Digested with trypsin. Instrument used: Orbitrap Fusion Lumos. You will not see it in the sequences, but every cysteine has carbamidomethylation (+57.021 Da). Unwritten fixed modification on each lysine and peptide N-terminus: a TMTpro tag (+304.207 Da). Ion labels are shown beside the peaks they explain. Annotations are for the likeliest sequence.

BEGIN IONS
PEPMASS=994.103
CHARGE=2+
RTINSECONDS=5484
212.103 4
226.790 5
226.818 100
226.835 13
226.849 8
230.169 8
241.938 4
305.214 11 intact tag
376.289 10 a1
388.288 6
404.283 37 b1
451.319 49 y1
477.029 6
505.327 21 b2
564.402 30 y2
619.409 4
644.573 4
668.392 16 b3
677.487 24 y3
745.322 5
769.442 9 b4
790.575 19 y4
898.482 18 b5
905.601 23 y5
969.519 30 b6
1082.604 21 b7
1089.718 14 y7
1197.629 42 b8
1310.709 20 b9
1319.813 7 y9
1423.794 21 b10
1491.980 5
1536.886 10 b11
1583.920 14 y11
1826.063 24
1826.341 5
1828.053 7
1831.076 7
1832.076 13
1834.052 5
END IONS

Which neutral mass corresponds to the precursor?
Multiplying (m/z − 1.00728) by 2 gives a neutral mass of 1986.191 Da.

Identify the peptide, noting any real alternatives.
VTYTEAIDILLK, probability 0.99